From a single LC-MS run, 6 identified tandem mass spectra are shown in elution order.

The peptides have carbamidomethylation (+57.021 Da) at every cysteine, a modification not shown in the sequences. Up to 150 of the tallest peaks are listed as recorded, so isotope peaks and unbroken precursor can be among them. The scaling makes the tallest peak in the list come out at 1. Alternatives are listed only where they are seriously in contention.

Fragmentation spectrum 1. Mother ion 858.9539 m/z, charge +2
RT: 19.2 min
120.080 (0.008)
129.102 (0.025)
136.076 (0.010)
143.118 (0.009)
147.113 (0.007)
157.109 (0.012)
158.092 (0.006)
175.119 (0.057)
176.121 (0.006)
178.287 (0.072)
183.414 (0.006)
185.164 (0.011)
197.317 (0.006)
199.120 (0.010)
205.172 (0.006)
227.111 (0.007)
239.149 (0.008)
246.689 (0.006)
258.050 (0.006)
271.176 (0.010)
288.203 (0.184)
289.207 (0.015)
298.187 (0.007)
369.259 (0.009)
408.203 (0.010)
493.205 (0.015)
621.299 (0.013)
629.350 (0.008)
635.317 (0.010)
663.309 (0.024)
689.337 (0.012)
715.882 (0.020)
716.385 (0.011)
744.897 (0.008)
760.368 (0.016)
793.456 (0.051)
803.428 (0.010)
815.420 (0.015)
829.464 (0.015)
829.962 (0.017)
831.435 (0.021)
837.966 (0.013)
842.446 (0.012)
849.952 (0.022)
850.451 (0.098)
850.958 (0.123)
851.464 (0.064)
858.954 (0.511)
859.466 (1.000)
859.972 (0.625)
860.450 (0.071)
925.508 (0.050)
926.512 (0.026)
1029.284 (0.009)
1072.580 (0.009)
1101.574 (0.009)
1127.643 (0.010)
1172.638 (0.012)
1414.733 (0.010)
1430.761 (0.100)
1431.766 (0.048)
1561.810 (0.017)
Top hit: RSVMAAAQVAGLNCLR (confidence 0.90)
Marked peaks:
- y1, 175.119
- y2, 288.203
- y7, 803.428
- y10, 1101.574
- y11, 1172.638
- b8, 815.420
- y1-H2O, 157.109
- y1-NH3, 158.092
- y2-NH3, 271.176
- b2-NH3, 227.111
- prec-H2O^2, 849.952
- prec-NH3^2, 850.451
- prec^2, 858.954
- y1 M+1, 176.121
- y2 M+1, 289.207
- prec-NH3^2 M+1, 850.958
- prec-NH3^2 M+2, 851.464

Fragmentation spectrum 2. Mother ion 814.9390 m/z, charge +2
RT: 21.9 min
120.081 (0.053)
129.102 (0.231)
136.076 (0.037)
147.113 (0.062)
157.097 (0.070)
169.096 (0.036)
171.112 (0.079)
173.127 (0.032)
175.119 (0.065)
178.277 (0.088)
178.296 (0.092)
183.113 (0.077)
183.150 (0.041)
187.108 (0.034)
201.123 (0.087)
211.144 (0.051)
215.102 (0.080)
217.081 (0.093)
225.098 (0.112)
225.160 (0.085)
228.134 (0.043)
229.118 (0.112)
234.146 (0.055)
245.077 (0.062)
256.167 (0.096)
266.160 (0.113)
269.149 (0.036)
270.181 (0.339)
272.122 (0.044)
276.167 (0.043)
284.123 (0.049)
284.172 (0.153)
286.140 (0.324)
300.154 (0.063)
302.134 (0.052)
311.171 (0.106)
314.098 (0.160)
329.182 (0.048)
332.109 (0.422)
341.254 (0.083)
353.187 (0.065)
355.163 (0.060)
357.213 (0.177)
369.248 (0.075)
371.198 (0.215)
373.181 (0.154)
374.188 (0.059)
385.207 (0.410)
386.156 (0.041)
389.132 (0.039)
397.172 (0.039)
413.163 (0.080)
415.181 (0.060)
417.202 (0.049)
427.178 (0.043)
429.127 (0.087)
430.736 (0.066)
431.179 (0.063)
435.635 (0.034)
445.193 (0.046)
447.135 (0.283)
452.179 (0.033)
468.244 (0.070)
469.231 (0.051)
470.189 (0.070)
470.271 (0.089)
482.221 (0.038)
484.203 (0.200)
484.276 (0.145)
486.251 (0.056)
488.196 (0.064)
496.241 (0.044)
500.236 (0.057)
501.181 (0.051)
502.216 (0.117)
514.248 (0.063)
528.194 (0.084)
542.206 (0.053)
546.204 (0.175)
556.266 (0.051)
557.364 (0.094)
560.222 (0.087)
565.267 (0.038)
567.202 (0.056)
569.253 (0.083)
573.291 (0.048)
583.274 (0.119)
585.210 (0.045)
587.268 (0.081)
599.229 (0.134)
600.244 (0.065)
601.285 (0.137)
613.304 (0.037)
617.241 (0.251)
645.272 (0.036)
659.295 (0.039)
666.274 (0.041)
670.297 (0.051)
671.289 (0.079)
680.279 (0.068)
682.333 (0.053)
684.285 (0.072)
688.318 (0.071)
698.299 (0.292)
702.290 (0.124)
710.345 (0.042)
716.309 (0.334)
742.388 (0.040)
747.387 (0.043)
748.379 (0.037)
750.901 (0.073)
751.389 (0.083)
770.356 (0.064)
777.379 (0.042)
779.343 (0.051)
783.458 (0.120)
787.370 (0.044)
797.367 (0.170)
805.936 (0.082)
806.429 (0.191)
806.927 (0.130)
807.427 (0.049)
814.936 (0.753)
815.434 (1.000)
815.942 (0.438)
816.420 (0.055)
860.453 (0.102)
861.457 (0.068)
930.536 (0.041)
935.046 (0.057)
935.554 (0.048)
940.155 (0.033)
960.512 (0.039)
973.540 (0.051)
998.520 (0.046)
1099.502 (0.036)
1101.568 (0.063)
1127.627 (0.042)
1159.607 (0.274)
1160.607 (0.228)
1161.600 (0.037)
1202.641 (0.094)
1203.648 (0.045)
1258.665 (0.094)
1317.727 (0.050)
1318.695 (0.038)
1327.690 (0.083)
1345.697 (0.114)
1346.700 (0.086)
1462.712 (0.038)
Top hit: RTDGGLFLLADVSHK (confidence 0.99)
Marked peaks:
- y1, 147.113
- y2, 284.172
- y3, 371.198
- y4, 470.271
- y7^2, 385.207
- b3, 373.181
- b7, 747.387
- b8, 860.453
- b8^2, 430.736
- b9, 973.540
- b11, 1159.607
- b12, 1258.665
- b13, 1345.697
- y1-H2O, 129.102
- y2-H2O, 266.160
- y3-H2O, 353.187
- b5-NH3, 470.189
- b6-NH3, 583.274
- b13-H2O, 1327.690
- prec-H2O^2, 805.936
- prec-NH3^2, 806.429
- prec^2, 814.936
- internal GGL, 228.134
- internal DVS-H2O, 284.123
- internal ADV, 286.140
- internal LAD, 300.154
- internal DVS, 302.134
- imm F, 120.081
- b3 M+1, 374.188
- prec-NH3^2 M+1, 806.927
- prec-NH3^2 M+2, 807.427
- prec^2 M+1, 815.434
- prec^2 M+2, 815.942
- b8 M+1, 861.457
- b11 M+1, 1160.607
- b13 M+1, 1346.700
Further peaks fit a co-eluting peptide: VTQVTGNFPEPLLSK, 2+, precursor 815.45. Ions: b2 201.123, y2 234.146, b3 329.182, y5 557.364, y7 783.458, y11 1202.641

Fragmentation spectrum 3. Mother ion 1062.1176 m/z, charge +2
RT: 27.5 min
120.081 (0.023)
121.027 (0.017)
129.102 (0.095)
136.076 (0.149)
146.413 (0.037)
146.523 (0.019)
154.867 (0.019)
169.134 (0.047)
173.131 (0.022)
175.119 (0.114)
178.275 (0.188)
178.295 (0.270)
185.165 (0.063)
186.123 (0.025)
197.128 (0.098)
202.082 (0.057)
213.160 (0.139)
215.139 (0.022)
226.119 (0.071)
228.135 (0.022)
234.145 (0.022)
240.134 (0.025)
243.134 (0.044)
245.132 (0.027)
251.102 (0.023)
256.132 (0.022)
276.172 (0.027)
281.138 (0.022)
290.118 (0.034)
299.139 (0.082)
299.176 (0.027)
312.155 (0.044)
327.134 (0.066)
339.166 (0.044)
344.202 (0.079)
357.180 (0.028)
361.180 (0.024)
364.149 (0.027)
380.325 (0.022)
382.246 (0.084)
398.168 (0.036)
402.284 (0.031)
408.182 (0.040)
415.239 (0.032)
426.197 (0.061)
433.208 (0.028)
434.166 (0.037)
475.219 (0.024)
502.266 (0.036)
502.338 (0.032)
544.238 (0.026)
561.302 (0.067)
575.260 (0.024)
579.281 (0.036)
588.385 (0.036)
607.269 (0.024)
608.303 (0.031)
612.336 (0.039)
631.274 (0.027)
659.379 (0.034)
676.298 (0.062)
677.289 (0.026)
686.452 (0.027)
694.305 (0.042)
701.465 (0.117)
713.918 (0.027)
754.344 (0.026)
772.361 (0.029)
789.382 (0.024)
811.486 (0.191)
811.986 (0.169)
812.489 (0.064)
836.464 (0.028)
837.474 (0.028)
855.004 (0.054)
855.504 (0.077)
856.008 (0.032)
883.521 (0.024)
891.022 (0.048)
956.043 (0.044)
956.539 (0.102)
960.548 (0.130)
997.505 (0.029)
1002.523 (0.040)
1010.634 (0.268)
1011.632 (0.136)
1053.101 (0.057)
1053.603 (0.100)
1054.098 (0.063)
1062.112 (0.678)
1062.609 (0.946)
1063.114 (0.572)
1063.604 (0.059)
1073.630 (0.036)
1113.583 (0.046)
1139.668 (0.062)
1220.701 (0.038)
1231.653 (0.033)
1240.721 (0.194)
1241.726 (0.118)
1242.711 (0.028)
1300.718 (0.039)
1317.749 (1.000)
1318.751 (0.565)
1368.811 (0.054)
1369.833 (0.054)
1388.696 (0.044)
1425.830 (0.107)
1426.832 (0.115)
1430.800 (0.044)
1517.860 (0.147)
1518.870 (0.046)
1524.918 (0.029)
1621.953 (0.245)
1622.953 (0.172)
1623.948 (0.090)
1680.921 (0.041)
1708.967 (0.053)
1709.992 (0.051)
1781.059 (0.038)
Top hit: VLMASPVGKTEPQVLATLLR (confidence 0.99)
Marked peaks:
- y1, 175.119
- y4, 502.338
- y6, 686.452
- y9, 1010.634
- y10, 1139.668
- y11, 1240.721
- y12, 1368.811
- y13, 1425.830
- y14, 1524.918
- y15, 1621.953
- y15^2, 811.486
- y16, 1708.967
- y16^2, 855.004
- y18^2, 956.043
- b2, 213.160
- b3, 344.202
- b4, 415.239
- b5, 502.266
- b9, 883.521
- b11, 1113.583
- a2, 185.165
- prec-H2O^2, 1053.101
- prec-NH3^2, 1053.603
- prec^2, 1062.112
- internal MAS, 290.118
- internal PVGK, 382.246
- internal PVGKTE, 612.336
- y15^2 M+1, 811.986
- y15^2 M+2, 812.489
- y16^2 M+1, 855.504
- y16^2 M+2, 856.008
- y9 M+1, 1011.632
- prec-NH3^2 M+1, 1054.098
- prec^2 M+1, 1062.609
- prec^2 M+2, 1063.114
- y11 M+1, 1241.726
- y13 M+1, 1426.832
- y15 M+1, 1622.953
- y15 M+2, 1623.948
Further peaks fit a co-eluting peptide: ELNSYSIPFLGSDISVVKR, 2+, precursor 1062.57. Ions: b2 243.134, y3 402.284, y5 588.385, b5 607.269, b6 694.305, y6 701.465, y9 960.548, y10 1073.630, y11 1220.701, y12 1317.749, y14 1517.860, y15 1680.921

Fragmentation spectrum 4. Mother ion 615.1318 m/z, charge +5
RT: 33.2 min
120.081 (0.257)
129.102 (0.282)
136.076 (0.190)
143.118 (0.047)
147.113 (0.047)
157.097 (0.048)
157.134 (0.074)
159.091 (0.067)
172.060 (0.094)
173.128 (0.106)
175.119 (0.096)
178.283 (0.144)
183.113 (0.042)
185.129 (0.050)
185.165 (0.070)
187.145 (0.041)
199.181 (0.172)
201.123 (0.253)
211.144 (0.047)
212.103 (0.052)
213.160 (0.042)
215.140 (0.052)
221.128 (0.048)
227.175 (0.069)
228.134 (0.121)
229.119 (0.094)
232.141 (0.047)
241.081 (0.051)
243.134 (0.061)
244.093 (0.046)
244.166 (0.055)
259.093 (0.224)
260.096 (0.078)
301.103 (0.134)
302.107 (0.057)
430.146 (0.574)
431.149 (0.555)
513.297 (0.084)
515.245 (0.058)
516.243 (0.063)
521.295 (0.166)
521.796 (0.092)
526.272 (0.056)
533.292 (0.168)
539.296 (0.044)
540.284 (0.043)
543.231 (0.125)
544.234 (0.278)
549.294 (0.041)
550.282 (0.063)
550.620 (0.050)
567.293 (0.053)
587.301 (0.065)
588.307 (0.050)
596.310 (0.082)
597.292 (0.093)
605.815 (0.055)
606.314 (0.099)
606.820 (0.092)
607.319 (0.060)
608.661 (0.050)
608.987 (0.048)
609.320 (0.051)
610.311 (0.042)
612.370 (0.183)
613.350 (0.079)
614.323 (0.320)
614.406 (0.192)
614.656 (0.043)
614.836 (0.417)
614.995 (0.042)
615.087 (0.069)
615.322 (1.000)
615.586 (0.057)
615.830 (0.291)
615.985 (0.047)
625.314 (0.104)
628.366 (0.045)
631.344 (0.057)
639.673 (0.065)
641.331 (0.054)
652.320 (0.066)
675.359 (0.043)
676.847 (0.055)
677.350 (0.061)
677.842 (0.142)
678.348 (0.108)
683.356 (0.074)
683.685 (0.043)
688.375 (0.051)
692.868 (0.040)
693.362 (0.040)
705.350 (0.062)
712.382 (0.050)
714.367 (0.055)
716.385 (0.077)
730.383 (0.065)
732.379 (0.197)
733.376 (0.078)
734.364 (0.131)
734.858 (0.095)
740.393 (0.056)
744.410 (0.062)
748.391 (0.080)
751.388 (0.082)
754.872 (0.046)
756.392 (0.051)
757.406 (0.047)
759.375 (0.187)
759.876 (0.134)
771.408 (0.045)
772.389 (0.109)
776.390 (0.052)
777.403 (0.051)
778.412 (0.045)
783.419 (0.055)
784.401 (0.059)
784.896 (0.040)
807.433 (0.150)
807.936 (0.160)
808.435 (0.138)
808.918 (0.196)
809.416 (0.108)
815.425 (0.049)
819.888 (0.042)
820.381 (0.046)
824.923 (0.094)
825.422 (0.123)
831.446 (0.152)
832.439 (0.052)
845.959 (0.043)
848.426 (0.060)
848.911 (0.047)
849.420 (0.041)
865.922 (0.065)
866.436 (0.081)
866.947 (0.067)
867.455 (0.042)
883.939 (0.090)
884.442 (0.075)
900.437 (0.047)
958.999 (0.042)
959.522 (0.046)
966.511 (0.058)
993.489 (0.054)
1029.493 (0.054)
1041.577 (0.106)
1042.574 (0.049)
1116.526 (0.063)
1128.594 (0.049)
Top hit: AKLAEVLEAVMPHLDQTPSPLVSSVFHR (confidence 0.90)
Marked peaks:
- y1, 175.119
- y6, 732.379
- y7, 831.446
- y9, 1041.577
- y9^2, 521.295
- y10, 1128.594
- y11^2, 613.350
- y17^2, 958.999
- y17^3, 639.673
- y18^3, 683.356
- y19^3, 716.385
- b5, 513.297
- b6, 612.370
- b27^3, 966.511
- y6-H2O, 714.367
- y14-H2O^2, 776.390
- b2-NH3, 183.113
- imm F, 120.081
- y9^2 M+1, 521.796
- y18^3 M+1, 683.685
- y6 M+1, 733.376
- y9 M+1, 1042.574

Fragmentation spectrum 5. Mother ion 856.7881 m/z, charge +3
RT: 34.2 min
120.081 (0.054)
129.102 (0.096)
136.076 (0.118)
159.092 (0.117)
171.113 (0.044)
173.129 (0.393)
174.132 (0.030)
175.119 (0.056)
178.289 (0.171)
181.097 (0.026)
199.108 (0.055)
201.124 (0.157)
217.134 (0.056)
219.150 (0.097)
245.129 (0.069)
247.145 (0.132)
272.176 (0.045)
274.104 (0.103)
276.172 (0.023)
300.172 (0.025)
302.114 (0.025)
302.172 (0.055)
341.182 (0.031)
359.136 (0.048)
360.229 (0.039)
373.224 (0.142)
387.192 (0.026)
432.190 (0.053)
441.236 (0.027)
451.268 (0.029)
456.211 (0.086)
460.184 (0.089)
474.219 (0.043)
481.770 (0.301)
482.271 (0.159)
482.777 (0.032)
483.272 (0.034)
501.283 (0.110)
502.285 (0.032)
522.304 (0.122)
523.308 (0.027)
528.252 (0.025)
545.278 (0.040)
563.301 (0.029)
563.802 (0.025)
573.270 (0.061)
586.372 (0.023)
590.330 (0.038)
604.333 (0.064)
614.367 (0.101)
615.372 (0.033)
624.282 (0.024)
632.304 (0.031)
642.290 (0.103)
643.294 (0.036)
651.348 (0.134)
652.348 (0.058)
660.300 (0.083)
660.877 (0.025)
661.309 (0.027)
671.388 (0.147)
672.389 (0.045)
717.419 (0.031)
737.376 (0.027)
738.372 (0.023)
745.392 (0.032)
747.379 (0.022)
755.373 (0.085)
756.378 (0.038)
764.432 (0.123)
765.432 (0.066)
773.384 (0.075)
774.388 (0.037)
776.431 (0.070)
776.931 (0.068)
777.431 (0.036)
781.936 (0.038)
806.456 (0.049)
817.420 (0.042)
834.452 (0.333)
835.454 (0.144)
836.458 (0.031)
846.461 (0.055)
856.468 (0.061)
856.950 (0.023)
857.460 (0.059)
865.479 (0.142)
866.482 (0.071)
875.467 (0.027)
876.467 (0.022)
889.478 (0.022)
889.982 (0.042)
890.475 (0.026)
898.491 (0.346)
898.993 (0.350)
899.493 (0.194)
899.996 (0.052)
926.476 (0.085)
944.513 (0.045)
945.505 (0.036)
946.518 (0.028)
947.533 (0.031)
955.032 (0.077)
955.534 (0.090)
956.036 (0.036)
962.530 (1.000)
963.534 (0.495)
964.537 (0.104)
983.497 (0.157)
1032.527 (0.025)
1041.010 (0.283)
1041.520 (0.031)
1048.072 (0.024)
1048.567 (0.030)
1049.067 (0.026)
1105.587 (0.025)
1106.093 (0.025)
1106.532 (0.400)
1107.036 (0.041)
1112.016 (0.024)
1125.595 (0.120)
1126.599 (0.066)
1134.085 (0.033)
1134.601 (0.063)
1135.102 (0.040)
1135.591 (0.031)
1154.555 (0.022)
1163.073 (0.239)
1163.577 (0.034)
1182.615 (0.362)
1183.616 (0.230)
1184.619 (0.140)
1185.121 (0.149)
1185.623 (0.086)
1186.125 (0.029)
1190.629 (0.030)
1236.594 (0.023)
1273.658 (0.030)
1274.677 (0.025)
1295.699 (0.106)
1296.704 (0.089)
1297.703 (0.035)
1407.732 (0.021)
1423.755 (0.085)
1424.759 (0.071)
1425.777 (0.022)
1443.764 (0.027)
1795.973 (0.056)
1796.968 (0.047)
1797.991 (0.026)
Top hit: SLTGDWIPFKQLGYPTLEAYLR (confidence 0.99)
Marked peaks:
- y1, 175.119
- y3, 451.268
- y4, 522.304
- y5, 651.348
- y6, 764.432
- y7, 865.479
- y8, 962.530
- y8^2, 481.770
- y9, 1125.595
- y9^2, 563.301
- y10, 1182.615
- y11, 1295.699
- y12, 1423.755
- y13^2, 776.431
- y15, 1795.973
- y15^2, 898.491
- y16^2, 955.032
- y17^2, 1048.072
- y18^2, 1105.587
- b2, 201.124
- b3, 302.172
- b5, 474.219
- b6, 660.300
- b7, 773.384
- b11, 1273.658
- b13, 1443.764
- y8-H2O, 944.513
- y8-NH3, 945.505
- y15-H2O^2, 889.478
- y15-NH3^2, 889.982
- b4-H2O, 341.182
- b5-H2O, 456.211
- b6-H2O, 642.290
- b7-H2O, 755.373
- a2, 173.129
- a6, 632.304
- a7, 745.392
- internal LG, 171.113
- internal PT-H2O, 181.097
- internal PT, 199.108
- internal PF-CO, 217.134
- internal PF, 245.129
- internal WI-CO, 272.176
- internal TGD, 274.104
- internal FK, 276.172
- internal WI, 300.172
- internal DW, 302.114
- internal GDW, 359.136
- internal PFK, 373.224
- internal PTLE, 441.236
- internal TGDW, 460.184
- internal PFKQ, 501.283
- internal PFKQL, 614.367
- internal PFKQLG, 671.388
- imm F, 120.081
- imm Y, 136.076
- imm W, 159.092
- a2 M+1, 174.132
- y8^2 M+1, 482.271
- y8^2 M+2, 482.777
- internal PFKQ M+1, 502.285
- y4 M+1, 523.308
- y9^2 M+1, 563.802
- internal PFKQL M+1, 615.372
- b6-H2O M+1, 643.294
- y5 M+1, 652.348
- b6 M+1, 661.309
- internal PFKQLG M+1, 672.389
- b7-H2O M+1, 756.378
- y6 M+1, 765.432
- b7 M+1, 774.388
- y13^2 M+1, 776.931
- y13^2 M+2, 777.431
- y7 M+1, 866.482
- y15^2 M+1, 898.993
- y15^2 M+2, 899.493
- y15^2 M+3, 899.996
- y16^2 M+1, 955.534
- y16^2 M+2, 956.036
- y8 M+1, 963.534
- y8 M+2, 964.537
- y17^2 M+1, 1048.567
- y17^2 M+2, 1049.067
- y18^2 M+1, 1106.093
- y9 M+1, 1126.599
- y10 M+1, 1183.616
- y10 M+2, 1184.619
- y10 M+3, 1185.623
- y11 M+1, 1296.704
- y11 M+2, 1297.703
- y12 M+1, 1424.759
- y15 M+1, 1796.968

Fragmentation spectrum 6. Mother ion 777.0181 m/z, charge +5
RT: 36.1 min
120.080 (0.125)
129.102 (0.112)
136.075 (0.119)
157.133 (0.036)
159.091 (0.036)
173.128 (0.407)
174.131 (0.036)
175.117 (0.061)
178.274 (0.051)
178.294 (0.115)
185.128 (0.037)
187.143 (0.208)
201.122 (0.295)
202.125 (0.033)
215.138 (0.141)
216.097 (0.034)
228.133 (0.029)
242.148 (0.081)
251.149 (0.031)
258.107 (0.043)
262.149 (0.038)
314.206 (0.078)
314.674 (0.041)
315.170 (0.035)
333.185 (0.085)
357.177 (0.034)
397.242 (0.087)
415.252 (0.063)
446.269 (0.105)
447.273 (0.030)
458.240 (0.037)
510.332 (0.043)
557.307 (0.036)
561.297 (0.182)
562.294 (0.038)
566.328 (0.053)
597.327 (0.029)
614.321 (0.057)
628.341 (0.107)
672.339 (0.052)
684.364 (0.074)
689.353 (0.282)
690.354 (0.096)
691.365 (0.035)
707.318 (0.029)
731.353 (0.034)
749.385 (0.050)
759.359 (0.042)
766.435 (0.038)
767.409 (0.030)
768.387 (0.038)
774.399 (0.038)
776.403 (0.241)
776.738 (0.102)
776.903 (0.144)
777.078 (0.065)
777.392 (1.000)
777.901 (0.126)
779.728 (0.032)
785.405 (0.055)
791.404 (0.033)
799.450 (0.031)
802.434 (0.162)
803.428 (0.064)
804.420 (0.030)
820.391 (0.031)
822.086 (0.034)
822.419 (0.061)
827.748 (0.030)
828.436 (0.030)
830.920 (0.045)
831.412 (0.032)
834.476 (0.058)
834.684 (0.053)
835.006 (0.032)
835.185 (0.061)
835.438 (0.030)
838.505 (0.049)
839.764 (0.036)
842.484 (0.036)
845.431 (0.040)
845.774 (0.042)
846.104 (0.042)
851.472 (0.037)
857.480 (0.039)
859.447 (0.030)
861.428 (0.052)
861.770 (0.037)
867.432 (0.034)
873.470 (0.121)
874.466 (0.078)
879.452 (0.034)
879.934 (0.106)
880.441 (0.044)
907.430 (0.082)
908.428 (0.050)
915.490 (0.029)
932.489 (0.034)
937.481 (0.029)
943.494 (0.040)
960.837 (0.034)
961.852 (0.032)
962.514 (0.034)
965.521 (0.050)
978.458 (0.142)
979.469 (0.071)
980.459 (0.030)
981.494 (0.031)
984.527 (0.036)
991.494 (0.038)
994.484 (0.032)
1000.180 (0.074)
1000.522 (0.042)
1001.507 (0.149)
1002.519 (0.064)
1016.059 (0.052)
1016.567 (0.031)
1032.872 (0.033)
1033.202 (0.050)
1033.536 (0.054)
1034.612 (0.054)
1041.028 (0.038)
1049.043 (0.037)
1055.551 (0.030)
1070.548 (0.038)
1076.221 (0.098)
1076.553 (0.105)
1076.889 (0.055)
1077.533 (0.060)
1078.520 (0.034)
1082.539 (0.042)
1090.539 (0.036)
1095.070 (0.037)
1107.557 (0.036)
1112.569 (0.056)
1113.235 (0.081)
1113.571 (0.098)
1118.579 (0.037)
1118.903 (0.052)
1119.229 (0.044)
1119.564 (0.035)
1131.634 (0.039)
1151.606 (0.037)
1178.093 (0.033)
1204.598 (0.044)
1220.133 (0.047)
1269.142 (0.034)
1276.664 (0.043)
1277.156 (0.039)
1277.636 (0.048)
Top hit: SLLTIQEVDAFLLHLSKLTKEDEQQQALQDIASR (confidence 0.90)
Marked peaks:
- y1, 175.117
- y2, 262.149
- y3, 333.185
- y4, 446.269
- y5, 561.297
- y6, 689.353
- y7, 802.434
- y8, 873.470
- y15^2, 879.934
- y27^3, 1032.872
- y29^3, 1118.579
- b2, 201.122
- b3, 314.206
- b4, 415.252
- b25^3, 960.837
- y3-H2O, 315.170
- y7-NH3, 785.405
- y10-NH3, 1112.569
- b4-H2O, 397.242
- b5-H2O, 510.332
- a2, 173.128
- internal QEV, 357.177
- imm F, 120.080
- a2 M+1, 174.131
- b2 M+1, 202.125
- y4 M+1, 447.273
- y6 M+1, 690.354
- y8 M+1, 874.466
- y15^2 M+1, 880.441
- y27^3 M+1, 1033.202
- y27^3 M+2, 1033.536

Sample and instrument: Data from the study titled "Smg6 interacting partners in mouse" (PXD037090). The sample material stems from Mus musculus. The study asks how the NMD endonuclease SMG6 acts in male germ cells and whether it links to the chromatoid body and the piRNA pathway. Testis lysates from adult mice were immunoprecipitated with anti-SMG6, anti-SMG7 or rabbit IgG control, and the bound proteins were identified by mass spectrometry. Sample conditions: material: chromatoid body from testis; genotype: control (Smg6 floxed, Ngn3-Cre negative); extract: DDX4 immunoprecipitation (chromatoid body isolation). Proteolysis: trypsin. Data were collected with HCD fragmentation on LTQ Orbitrap Elite.